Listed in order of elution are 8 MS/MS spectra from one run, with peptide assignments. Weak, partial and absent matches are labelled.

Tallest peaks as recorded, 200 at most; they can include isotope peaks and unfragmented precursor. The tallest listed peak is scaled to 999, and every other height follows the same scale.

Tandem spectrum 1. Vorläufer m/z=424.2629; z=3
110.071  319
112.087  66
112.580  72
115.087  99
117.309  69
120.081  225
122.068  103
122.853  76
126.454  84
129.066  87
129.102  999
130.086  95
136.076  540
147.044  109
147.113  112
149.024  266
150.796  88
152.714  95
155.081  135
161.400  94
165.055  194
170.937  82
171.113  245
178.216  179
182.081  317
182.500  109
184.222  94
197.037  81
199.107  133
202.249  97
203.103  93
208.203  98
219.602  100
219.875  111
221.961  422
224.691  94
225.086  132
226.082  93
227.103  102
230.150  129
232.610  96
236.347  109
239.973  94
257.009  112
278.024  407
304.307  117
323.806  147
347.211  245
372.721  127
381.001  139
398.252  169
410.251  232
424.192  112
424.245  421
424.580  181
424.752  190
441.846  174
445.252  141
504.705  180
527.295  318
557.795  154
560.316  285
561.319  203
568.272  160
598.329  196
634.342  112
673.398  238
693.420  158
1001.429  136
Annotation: none made
Possible identities: no peptide assigned

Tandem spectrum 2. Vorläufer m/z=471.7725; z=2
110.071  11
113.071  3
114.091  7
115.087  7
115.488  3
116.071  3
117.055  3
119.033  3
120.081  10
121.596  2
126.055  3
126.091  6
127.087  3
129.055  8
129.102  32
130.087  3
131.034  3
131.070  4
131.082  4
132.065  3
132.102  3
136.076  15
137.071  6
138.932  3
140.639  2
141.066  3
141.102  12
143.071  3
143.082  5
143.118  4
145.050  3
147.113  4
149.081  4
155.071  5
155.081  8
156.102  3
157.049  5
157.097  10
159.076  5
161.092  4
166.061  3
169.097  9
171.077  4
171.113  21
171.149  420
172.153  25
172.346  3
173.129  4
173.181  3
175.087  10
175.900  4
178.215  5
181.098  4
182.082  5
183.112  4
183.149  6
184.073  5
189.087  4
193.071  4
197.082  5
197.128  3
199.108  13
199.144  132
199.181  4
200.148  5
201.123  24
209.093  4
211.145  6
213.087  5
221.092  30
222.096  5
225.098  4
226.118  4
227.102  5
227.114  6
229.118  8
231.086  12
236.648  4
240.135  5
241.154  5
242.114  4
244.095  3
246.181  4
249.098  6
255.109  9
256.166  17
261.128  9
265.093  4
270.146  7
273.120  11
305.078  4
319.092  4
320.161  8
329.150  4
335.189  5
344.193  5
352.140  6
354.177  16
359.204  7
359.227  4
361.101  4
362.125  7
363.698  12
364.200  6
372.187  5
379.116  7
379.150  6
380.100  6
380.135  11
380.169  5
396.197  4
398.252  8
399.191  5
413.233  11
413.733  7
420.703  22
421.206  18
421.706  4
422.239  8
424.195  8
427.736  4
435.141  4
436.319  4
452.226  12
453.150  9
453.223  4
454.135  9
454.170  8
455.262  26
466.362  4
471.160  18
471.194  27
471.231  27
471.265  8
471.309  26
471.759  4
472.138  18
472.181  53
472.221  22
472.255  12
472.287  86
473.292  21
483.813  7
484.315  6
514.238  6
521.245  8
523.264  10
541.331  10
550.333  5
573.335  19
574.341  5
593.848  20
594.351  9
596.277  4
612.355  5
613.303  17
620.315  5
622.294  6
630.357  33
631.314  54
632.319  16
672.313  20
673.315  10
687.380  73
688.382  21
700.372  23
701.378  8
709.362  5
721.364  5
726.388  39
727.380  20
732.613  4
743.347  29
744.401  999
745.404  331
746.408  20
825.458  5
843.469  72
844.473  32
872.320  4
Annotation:
mz,ion
114.09,y1-18
129.10,internal-VG-28
131.08,internal-GT-28
132.10,y1
141.07,internal-GT-18
157.10,internal-VG
159.08,internal-GT
171.11,internal-TP-28
171.15,a2
172.15,a2 iso1
181.10,internal-TP-18
199.11,internal-TP
199.14,b2
200.15,b2 iso1
256.17,b3
273.12,internal-GGGT
335.19,y7-18(2+)
344.19,y7(2+)
363.70,y8-18(2+)
364.20,y8-18(2+) iso1
413.23,y9-18(2+)
413.73,y9-18(2+) iso1
422.24,y9(2+)
455.26,y4-17
573.34,y5
574.34,y5 iso1
630.36,y6
687.38,y7
688.38,y7 iso1
726.39,y8-18
727.38,y8-17
744.40,y8
745.40,y8 iso1
746.41,y8 iso2
825.46,y9-18
843.47,y9
844.47,y9 iso1
Possible identities:
  VVGGGTPSRL (confident)
Elemental formula: C40H71N13O13

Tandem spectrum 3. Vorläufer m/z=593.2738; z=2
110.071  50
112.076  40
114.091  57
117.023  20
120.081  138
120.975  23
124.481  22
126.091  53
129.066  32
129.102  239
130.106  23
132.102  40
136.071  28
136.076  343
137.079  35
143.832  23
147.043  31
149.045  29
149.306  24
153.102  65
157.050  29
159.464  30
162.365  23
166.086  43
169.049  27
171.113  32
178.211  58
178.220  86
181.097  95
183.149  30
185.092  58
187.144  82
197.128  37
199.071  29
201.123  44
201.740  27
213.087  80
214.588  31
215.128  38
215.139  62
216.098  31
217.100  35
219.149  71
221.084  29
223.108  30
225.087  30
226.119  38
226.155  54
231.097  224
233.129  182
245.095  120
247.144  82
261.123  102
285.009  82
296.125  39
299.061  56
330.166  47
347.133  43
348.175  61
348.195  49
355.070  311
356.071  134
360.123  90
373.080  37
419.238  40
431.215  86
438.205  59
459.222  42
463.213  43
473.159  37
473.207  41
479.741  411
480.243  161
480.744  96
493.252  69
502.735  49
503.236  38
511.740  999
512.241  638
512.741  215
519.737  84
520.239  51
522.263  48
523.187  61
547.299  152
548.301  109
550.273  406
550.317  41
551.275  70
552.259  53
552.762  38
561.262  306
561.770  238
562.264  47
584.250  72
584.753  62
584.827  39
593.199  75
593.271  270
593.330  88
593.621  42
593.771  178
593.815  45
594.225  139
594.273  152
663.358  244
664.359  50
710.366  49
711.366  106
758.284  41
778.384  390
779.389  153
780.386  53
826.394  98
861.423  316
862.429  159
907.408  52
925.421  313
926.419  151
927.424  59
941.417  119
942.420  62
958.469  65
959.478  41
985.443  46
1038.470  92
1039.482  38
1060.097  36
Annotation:
mz,ion
120.08,Imm-F
136.08,Imm-Y
137.08,Imm-Y iso1
166.09,y1
233.13,a2
261.12,b2
431.22,y8-64(2+)
463.21,y8(2+)
473.21,internal-PM[+15.9949]DL
479.74,y9-64(2+)
480.24,y9-64(2+) iso1
480.74,y9-64(2+) iso2
493.25,y4
502.74,y9-18(2+)
503.24,y9-18(2+) iso1
511.74,y9(2+)
512.24,y9(2+) iso1
512.74,y9(2+) iso2
523.19,b4
550.27,y5
551.28,y5 iso1
593.27,precursor(2+)
593.77,precursor(2+) iso1
594.27,precursor(2+) iso2
663.36,y6
664.36,y6 iso1
778.38,y7
779.39,y7 iso1
780.39,y7 iso2
861.42,y8-64
862.43,y8-64 iso1
907.41,y8-18
925.42,y8
926.42,y8 iso1
927.42,y8 iso2
958.47,y9-64
959.48,y9-64 iso1
Possible identities:
  YPM[+15.9949]DLGGRNF (confident)
Elemental formula: C52H76N14O16S
Another precursor seems to contribute: M[+15.9949]PDDYGAPRF [z=2] - b2 245.10, b3 360.12, y3 419.24, y5 547.30, y6 710.37

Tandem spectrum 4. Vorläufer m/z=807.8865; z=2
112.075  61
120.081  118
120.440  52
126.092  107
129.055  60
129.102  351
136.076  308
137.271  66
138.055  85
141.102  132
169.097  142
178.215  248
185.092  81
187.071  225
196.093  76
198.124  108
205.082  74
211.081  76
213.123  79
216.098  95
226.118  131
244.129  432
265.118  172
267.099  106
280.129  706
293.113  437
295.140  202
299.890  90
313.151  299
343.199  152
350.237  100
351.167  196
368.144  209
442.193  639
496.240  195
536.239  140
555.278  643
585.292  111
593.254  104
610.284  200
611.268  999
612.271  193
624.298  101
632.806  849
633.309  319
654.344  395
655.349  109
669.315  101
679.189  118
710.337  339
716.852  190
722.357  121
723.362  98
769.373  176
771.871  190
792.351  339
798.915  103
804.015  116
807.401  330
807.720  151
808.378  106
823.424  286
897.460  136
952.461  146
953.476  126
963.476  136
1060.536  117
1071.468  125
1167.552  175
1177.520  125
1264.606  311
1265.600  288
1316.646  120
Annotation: none made
Possible identities: not identified

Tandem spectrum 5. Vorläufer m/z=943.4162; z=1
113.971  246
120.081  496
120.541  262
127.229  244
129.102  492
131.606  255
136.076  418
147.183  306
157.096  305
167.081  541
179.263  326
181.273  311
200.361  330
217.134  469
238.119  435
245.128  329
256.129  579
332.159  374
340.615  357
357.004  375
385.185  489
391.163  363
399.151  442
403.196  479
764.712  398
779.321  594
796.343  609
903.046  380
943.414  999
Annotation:
mz,ion
120.08,Imm-F
217.13,a2
238.12,internal-PSA-18
245.13,b2
256.13,internal-PSA
332.16,b3
385.19,b4-18
403.20,b4
779.32,y8-17
796.34,y8
943.41,precursor
Possible identities:
  FPSASSNSF (probable)
Elemental formula: C42H58N10O15

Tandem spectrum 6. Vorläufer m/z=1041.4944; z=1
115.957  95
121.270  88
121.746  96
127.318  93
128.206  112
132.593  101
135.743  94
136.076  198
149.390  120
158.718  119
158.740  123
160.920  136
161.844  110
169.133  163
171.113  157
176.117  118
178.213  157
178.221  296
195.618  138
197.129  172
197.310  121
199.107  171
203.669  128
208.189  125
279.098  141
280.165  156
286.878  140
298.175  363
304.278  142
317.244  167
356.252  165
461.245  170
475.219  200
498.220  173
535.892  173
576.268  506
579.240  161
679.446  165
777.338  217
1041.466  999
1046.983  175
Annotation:
mz,ion
136.08,Imm-Y
171.11,a2
199.11,b2
298.18,b3
475.22,internal-PVYD
576.27,b5
777.34,b7
Possible identities:
  TPVYDSNVF (probable)
Elemental formula: C48H68N10O16

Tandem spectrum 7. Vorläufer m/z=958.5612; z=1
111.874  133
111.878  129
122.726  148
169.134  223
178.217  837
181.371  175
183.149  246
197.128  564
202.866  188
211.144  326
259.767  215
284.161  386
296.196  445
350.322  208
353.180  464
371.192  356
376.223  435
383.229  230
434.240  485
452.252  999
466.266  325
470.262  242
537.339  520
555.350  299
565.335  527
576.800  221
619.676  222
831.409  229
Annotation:
mz,ion
169.13,a2
197.13,b2
284.16,internal-PVS
296.20,b3
371.19,internal-PVSS
376.22,y3
383.23,b4
452.25,b5-18
470.26,b5
565.34,b6-18
Possible identities:
  VPVSSIPLF (probable)
Elemental formula: C47H75N9O12

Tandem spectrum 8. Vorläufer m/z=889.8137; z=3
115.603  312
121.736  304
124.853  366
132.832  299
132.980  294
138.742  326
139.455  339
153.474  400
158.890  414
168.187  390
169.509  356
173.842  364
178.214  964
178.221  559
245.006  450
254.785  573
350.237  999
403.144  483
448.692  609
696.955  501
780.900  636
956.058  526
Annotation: none made
Possible identities: not identified

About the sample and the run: In terms of species, the sample is from Homo sapiens. The samples were not digested with a protease. Note that the data were acquired on Orbitrap Fusion Lumos with HCD fragmentation.